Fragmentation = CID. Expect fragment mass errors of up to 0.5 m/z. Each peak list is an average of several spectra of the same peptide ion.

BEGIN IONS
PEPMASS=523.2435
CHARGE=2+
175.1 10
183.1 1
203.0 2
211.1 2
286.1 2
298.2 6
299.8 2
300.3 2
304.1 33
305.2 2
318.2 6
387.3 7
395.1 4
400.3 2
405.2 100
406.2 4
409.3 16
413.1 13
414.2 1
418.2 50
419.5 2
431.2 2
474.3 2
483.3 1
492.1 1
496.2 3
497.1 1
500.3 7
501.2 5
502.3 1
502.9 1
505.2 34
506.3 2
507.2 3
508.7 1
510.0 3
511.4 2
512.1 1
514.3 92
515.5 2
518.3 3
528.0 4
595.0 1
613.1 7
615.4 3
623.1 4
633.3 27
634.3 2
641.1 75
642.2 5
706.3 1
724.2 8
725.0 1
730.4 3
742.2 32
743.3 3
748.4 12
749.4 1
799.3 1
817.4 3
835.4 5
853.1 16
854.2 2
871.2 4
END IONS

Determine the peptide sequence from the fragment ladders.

Precursor m/z 523.2435 at 2+ works out to 1044.472 Da neutral mass.

y series, C-terminal residue first, counted from water plus a proton (19.018):
y1 175.1: +156.1 = R
y2 304.1: +129.0 = E
y3 405.2: +101.1 = T
y4 518.3: +113.1 = L/I
y5 633.3: +115.0 = D
y6 748.4: +115.1 = D
y7 835.4: +87.0 = S
Taking the last y ion from MH+ leaves 210.1 = a gap consistent with L/I + P

b ions in order from the N-terminus, measured from a proton (1.007):
b2 211.1: +210.1 = a gap consistent with L/I + P
b3 298.2: +87.1 = S
b4 413.1: +114.9 = D
b5 528.0: +114.9 = D
b6 641.1: +113.1 = L/I
b7 742.2: +101.1 = T
b8 871.2: +129.0 = E
Gap between the last b ion and the whole peptide (MH+, less water): 156.3 = R

From these steps alone: <gap 210.1>SDDLTER. Leu and Ile weigh the same, so both are written L.

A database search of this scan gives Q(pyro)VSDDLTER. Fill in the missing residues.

- Q(pyro)V: calculated 210.100, observed 210.1
Whole peptide: calculated 1044.472 Da, measured 1044.472.

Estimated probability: 99%
Ion assignments: 175.1 y1 | 211.1 b2 | 298.2 b3 | 304.1 y2 | 387.3 y3-H2O | 395.1 b4-H2O | 405.2 y3 | 406.2 y3 13C | 409.3 y7-H2O 2+ | 413.1 b4 | 414.2 b4 13C | 418.2 y7 2+ | 510.0 b5-H2O | 514.3 p-H2O 2+ | 518.3 y4 | 528.0 b5 | 615.4 y5-H2O | 623.1 b6-H2O | 633.3 y5 | 634.3 y5 13C | 641.1 b6 | 642.2 b6 13C | 724.2 b7-H2O | 730.4 y6-H2O | 742.2 b7 | 743.3 b7 13C | 748.4 y6 | 749.4 y6 13C | 817.4 y7-H2O | 835.4 y7 | 853.1 b8-H2O | 854.2 b8-H2O 13C | 871.2 b8